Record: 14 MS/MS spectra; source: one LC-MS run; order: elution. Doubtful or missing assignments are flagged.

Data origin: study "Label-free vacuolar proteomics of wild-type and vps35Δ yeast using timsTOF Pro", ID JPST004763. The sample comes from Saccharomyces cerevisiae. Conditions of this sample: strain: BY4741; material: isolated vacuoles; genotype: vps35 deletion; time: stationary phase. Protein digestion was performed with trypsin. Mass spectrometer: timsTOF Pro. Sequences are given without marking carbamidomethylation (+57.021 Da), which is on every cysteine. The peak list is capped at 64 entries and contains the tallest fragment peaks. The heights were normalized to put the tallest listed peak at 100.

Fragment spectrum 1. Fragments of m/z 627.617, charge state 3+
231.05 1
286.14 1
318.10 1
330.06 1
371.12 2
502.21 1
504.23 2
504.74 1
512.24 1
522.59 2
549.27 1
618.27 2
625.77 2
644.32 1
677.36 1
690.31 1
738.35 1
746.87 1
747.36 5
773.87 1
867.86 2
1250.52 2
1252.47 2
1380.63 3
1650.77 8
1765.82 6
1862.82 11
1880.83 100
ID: DDSAIKEDSEDKQESGK (90%)
Modified residues: none
Chemical formula: C74H121N21O36
Explained intensity: 77%
Fragment assignments: b3 318.10, b4-H2O 371.12, b5 502.21, y9^2 504.23, y12^2 690.31, y13-NH3^2 738.35, y13^2 746.87, y14-NH3^2 773.87, b16^2 867.86, y15 1650.77, y16 1765.82, p 1880.83

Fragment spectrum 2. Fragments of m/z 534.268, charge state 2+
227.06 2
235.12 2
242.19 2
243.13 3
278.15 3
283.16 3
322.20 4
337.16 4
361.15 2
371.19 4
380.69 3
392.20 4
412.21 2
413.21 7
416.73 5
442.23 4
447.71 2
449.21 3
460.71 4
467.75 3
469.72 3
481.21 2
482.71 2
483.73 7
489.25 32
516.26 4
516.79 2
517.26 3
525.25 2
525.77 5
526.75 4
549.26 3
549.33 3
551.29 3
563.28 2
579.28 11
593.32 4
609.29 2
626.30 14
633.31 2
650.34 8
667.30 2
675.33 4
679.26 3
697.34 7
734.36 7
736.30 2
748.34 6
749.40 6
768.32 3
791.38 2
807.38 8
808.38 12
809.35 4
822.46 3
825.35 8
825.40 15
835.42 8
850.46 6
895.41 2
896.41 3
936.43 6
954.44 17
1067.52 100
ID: LEQAHPNMK (99%)
Modified residues: none
Chemical formula: C45H74N14O14S
Explained intensity: 59%
Fragment assignments: b2 243.13, y2 278.15, int QAH 337.16, b3 371.19, y3 392.20, y7^2 413.21, b4 442.23, y4 489.25, a5 551.29, b5 579.28, y5 626.30, y6 697.34, y7-NH3 808.38, y7 825.40, y8-H2O 936.43, y8 954.44, p 1067.52

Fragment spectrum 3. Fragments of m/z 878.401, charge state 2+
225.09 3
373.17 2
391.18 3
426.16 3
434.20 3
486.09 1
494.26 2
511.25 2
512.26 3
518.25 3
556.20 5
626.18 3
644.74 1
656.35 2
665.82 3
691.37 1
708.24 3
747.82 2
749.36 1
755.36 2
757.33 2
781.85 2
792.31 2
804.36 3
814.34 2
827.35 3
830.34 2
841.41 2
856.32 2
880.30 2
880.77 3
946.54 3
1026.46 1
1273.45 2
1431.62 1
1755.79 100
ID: KDENDKYEETIDEK (90%)
Modified residues: none
Chemical formula: C73H114N18O32
Explained intensity: 60%
Fragment assignments: b3 373.17, y3 391.18, y13^2 814.34, y8 1026.46, p 1755.79

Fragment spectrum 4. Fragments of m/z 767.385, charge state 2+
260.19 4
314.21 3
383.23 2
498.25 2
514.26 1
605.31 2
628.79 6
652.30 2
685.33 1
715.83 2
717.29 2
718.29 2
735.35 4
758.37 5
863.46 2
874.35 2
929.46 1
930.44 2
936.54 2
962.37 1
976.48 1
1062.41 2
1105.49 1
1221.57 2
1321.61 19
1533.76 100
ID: LVTDENKEEESIK (90%)
Modified residues: none
Chemical formula: C64H108N16O27
Explained intensity: 84%
Fragment assignments: y2 260.19, b3 314.21, y5 605.31, b11-H2O^2 628.79, y11-H2O^2 652.30, b12-H2O^2 685.33, p-H2O^2 758.37, b8 929.46, y8 976.48, y11 1321.61, p 1533.76

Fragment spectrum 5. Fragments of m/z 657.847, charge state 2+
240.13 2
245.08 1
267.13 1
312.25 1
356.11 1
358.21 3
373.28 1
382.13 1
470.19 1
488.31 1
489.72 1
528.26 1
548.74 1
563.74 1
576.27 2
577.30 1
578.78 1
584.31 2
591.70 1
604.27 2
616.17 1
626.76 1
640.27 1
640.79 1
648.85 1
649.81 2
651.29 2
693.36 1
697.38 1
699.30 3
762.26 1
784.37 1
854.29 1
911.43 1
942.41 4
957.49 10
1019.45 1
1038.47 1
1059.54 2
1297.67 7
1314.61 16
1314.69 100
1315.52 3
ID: KQTPENEDLLK (90%)
Modified residues: none
Chemical formula: C56H95N15O21
Explained intensity: 14%
Fragment assignments: b2-NH3 240.13, b3 358.21, y3 373.28, y4 488.31, b9^2 528.26, b5 584.31, p-H2O^2 648.85, b8 942.41, y8 957.49, b9-NH3 1038.47

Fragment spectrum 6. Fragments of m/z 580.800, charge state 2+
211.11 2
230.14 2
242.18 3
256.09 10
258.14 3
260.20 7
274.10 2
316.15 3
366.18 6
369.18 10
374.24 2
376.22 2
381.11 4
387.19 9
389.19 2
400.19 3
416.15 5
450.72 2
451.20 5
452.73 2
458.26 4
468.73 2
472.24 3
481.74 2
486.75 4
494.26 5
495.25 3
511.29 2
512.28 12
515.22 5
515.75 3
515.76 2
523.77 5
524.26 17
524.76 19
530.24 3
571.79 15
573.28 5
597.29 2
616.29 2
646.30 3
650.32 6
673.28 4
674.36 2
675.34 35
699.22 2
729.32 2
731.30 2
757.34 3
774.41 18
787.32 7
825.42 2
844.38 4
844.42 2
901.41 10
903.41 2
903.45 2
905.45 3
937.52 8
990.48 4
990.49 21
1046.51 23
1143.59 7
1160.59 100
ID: EDKIWNDLK (70%)
Fragment assignments: y2 260.20, b7^2 451.20, y4-NH3 472.24, p-H2O^2 571.79, y5 675.34, b7 901.41, p 1160.59

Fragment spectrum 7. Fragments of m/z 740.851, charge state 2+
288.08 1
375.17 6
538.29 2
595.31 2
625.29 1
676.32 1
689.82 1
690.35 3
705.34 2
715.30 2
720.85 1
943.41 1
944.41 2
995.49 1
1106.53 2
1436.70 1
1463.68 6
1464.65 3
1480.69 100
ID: KMDPNEIDYVEK (90%)
Modified residues: none
Chemical formula: C64H101N15O23S
Explained intensity: 81%
Fragment assignments: b3 375.17, y4 538.29, b6 715.30, b8 943.41, y9 1106.53, p 1480.69

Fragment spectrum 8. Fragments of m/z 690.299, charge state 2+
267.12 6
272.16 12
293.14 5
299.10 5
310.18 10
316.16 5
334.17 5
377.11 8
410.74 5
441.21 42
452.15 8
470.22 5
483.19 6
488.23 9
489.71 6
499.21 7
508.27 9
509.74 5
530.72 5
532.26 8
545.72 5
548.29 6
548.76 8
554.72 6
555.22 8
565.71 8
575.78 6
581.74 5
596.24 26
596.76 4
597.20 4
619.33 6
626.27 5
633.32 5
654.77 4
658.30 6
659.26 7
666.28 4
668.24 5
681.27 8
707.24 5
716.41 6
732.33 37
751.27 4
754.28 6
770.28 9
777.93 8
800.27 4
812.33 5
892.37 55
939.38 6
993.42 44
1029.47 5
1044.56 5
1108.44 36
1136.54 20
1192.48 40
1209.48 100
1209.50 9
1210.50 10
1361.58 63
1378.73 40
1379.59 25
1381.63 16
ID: GITDTCYQMYK (99%)
Modified residues: only the fixed ones
Chemical formula: C59H90N14O20S2
Explained intensity: 44%
Fragment assignments: b3 272.16, y2 310.18, y3 441.21, b5-H2O 470.22, b5 488.23, y8-H2O^2 545.72, y8^2 554.72, y9-H2O^2 596.24, y5 732.33, y6 892.37, b8 939.38, y7 993.42, y8 1108.44, y9-NH3 1192.48, y9 1209.50, y9+i 1210.50, p 1379.59

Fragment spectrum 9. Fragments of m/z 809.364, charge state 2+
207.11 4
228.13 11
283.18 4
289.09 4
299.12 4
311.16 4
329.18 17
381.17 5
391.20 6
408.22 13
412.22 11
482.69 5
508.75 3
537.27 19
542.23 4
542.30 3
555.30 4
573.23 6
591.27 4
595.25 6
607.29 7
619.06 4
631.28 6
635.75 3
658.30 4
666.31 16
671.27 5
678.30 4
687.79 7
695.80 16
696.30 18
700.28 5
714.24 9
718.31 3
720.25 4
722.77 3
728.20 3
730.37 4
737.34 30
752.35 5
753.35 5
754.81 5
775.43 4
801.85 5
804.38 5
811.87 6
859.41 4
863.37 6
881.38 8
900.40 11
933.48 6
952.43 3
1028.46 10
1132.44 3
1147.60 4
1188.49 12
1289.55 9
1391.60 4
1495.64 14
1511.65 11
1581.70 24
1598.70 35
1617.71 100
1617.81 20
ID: NLTTCQYAEEFNK (99%)
Modified residues: only the fixed ones
Chemical formula: C69H104N18O25S
Explained intensity: 51%
Fragment assignments: b2 228.13, b3 329.18, y3-NH3 391.20, y3 408.22, b4-H2O 412.22, y4 537.27, b5-NH3 573.23, y5 666.31, y11^2 695.80, b6 718.31, y6 737.34, y12^2 752.35, b7-H2O 863.37, b7 881.38, y7 900.40, b8 952.43, y8 1028.46, y9 1188.49, y10 1289.55, p 1617.71

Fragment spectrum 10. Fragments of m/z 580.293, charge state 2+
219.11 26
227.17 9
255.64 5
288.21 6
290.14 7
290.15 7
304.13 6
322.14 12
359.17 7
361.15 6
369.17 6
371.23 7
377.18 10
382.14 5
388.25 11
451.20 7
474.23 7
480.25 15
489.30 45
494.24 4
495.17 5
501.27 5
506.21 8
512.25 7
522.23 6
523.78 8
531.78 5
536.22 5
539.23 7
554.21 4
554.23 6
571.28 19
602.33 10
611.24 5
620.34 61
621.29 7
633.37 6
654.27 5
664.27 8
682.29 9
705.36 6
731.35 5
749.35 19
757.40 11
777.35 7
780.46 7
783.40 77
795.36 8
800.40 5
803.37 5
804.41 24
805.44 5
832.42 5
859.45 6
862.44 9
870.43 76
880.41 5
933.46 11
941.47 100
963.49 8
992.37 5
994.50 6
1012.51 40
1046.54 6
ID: FAASYMTQIK (99%)
Modified residues: none
Chemical formula: C53H82N12O15S
Explained intensity: 63%
Fragment assignments: b2 219.11, b3 290.15, int ASY-H2O 304.13, int ASY 322.14, b4-H2O 359.17, int MTQ 361.15, y3-NH3 371.23, b4 377.18, int SYM 382.14, y3 388.25, y4 489.30, b5-H2O 522.23, p-H2O^2 571.28, y5-H2O 602.33, y5 620.34, y6 783.40, y7 870.43, y8 941.47, y9-H2O 994.50, y9 1012.51

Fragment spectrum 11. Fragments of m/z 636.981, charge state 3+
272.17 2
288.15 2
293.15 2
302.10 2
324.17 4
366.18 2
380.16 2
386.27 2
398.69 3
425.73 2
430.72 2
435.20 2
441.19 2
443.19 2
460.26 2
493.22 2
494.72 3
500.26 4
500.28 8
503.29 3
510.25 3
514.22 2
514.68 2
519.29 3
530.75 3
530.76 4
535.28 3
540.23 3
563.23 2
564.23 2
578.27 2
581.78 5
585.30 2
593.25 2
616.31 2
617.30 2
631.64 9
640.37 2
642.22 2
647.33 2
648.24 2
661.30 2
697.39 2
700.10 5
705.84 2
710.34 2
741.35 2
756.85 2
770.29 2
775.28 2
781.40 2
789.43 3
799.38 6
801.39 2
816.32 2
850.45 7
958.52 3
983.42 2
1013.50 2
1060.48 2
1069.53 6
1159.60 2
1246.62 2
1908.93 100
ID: RYDLSYNFNVHEVPR (90%)
Modified residues: none
Chemical formula: C86H125N25O25
Explained intensity: 46%
Fragment assignments: y2 272.17, y7^2 425.73, b3 435.20, y4 500.28, b9-H2O^2 578.27, b5-H2O 617.30, y7 850.45, p 1908.93

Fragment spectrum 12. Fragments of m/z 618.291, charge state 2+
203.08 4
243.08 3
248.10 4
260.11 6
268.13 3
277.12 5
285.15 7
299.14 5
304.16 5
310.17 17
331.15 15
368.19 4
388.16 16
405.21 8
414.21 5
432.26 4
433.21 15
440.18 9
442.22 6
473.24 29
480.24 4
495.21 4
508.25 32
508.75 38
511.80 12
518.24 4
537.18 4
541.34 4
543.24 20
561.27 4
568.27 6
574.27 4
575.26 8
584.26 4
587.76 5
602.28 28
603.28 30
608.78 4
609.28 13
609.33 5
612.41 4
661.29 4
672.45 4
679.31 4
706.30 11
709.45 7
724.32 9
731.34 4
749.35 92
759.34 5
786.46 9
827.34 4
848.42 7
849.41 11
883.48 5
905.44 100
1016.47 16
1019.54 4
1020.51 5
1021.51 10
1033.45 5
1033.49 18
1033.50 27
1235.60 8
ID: AMQGVFEYYK (99%)
Modified residues: none
Chemical formula: C58H82N12O16S
Explained intensity: 62%
Fragment assignments: b2 203.08, int MQ 260.11, int FE 277.12, int GVF 304.16, y2 310.17, b3 331.15, b4 388.16, int GVFE 433.21, int FEY 440.18, y3 473.24, y8-H2O^2 508.25, y8-NH3^2 508.75, y9-NH3^2 574.27, y4 602.28, p-H2O^2 609.28, y5-H2O 731.34, y5 749.35, y6 848.42, y7 905.44, y8-NH3 1016.47, y8 1033.50

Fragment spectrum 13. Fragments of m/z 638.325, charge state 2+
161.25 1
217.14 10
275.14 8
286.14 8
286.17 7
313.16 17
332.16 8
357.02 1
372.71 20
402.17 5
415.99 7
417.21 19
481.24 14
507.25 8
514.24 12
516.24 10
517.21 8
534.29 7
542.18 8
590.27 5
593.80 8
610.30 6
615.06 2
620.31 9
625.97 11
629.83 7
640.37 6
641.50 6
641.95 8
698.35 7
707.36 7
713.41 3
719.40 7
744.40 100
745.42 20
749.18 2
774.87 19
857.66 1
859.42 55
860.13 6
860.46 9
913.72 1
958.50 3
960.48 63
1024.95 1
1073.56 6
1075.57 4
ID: AMITDPMDLLR (90%)
Modified residues: none
Chemical formula: C54H94N14O17S2
Explained intensity: 47%
Fragment assignments: b4 417.21, b5-H2O 514.24, y10-H2O^2 593.80, y6 744.40, y7 859.42, y8 960.48, y9 1073.56

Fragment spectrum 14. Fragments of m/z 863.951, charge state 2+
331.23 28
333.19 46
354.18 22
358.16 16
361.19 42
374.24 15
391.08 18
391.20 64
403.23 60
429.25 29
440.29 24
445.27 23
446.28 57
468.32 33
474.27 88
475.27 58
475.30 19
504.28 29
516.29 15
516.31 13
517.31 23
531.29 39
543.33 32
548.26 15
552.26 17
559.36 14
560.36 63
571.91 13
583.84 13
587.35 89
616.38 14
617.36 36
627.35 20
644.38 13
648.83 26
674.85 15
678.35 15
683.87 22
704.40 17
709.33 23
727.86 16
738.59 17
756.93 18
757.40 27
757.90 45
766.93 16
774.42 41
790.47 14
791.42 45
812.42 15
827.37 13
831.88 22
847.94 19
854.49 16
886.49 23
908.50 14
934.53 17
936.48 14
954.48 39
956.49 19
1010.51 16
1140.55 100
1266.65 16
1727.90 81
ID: AAAFLLGEYSSLITDR (99%)
Modified residues: none
Chemical formula: C78H123N19O25
Explained intensity: 45%
Fragment assignments: b4 361.19, int FLL 374.24, y3 391.20, int AAFL 403.23, a5 446.28, b5 474.27, y4 504.28, a6 559.36, b6 587.35, a7 616.38, y5 617.36, b7 644.38, y12-H2O^2 674.85, y12^2 683.87, y6 704.40, y13^2 757.40, y13^2+i 757.90, y7 791.42, b9 936.48, y8 954.48, y10 1140.55